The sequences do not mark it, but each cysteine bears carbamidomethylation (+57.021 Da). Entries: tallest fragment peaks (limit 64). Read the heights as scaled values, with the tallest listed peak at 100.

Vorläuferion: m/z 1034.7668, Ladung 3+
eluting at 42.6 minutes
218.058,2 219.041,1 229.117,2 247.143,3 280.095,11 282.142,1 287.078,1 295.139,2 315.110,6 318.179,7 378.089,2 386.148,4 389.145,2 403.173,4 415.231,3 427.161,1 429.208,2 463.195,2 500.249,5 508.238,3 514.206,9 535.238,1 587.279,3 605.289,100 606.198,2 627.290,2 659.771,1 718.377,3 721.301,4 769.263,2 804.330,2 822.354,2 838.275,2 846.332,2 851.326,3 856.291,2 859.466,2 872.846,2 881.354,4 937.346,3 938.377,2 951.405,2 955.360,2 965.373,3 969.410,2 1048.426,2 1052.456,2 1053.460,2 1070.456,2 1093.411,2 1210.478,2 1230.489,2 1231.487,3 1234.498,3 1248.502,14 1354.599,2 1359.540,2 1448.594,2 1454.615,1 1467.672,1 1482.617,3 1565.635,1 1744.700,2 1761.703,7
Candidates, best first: {"DLCGCYSVSSVLPGCAQPWNHGETFTC": "very strong"}
Chemical formula: C131H192N36O44S4
Theoretical neutral mass: 3101.2776 Da
Intensity explained: 34%
Bonds covered: 12 of 26
Peptide ends: one end was not made by the enzyme
Peaks accounted for:
218.058,2 [?] 219.041,1 [?] 229.117,2 [b2] 247.143,3 [?] 280.095,11 [y2] 282.142,1 [?] 287.078,1 [?] 295.139,2 [?] 315.110,6 [int PGC] 318.179,7 [?] 378.089,2 [int CGC] 386.148,4 [int PGCA] 389.145,2 [b3] 403.173,4 [?] 415.231,3 [?] 427.161,1 [y3] 429.208,2 [?] 463.195,2 [?] 500.249,5 [?] 508.238,3 [?] 514.206,9 [int PGCAQ] 535.238,1 [int PWNH] 587.279,3 [?] 605.289,100 [?] 606.198,2 [b5] 627.290,2 [?] 659.771,1 [?] 718.377,3 [?] 721.301,4 [int PWNHGE] 769.263,2 [b6] 804.330,2 [?] 822.354,2 [?] 838.275,2 [b7-18] 846.332,2 [?] 851.326,3 [y7] 856.291,2 [b7] 859.466,2 [?] 872.846,2 [y15-17^2] 881.354,4 [y15^2] 937.346,3 [b8-18] 938.377,2 [?] 951.405,2 [?] 955.360,2 [b8] 965.373,3 [y8] 969.410,2 [?] 1048.426,2 [?] 1052.456,2 [?] 1053.460,2 [?] 1070.456,2 [?] 1093.411,2 [?] 1210.478,2 [b11-18] 1230.489,2 [y10-18] 1231.487,3 [y10-17] 1234.498,3 [?] 1248.502,14 [y10] 1354.599,2 [?] 1359.540,2 [y11-17] 1448.594,2 [?] 1454.615,1 [?] 1467.672,1 [?] 1482.617,3 [?] 1565.635,1 [?] 1744.700,2 [?] 1761.703,7 [y15]

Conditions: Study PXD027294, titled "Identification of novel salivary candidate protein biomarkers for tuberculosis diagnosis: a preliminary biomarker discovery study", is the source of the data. Species sampled: Homo sapiens. Recorded for this sample: material: saliva. Proteins were cut into peptides with trypsin. Acquired on Q Exactive with HCD.